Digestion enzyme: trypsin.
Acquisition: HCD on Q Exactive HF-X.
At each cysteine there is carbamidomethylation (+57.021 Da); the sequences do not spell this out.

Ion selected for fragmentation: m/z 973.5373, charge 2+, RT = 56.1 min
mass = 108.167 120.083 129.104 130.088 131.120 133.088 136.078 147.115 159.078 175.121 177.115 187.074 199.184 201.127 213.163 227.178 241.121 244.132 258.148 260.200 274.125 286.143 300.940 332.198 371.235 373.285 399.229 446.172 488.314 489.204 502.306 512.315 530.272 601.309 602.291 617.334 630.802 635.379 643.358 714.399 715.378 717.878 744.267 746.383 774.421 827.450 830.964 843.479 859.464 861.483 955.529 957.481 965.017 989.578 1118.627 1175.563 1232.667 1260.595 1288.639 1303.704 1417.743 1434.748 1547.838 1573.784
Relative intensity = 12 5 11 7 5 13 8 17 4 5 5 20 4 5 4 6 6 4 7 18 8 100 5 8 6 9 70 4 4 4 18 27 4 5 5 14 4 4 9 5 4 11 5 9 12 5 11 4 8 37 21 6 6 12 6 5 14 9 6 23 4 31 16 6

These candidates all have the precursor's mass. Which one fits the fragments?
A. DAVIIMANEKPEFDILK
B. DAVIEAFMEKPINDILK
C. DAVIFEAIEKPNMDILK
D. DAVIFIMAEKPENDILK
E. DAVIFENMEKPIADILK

The answer is A, DAVIIMANEKPEFDILK.

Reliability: firm
Assignments:
ion	m/z
immonium F	120.083
y1-H2O+	129.104
y1-NH3+	130.088
y1+	147.115
a2+	159.078
b2+	187.074
internal II-CO	199.184
internal VI	213.163
internal II	227.178
a3+	258.148
y2+	260.200
b3+	286.143
a4+	371.235
y3+	373.285
b4+	399.229
y4+	488.314
internal PEFD	489.204
b5+	512.315
internal PEFDI	602.291
y5+	635.379
b6+	643.358
b7+	714.399
internal PEFDIL	715.378
y12++	717.878
y13++	774.421
y14++	830.964
y7-H2O+	843.479
y7+	861.483
b9+	957.481
precursor-NH3++	965.017
y8+	989.578
y9+	1118.627
y10+	1232.667
y11+	1303.704
y12+	1434.748
y13+	1547.838
b14+	1573.784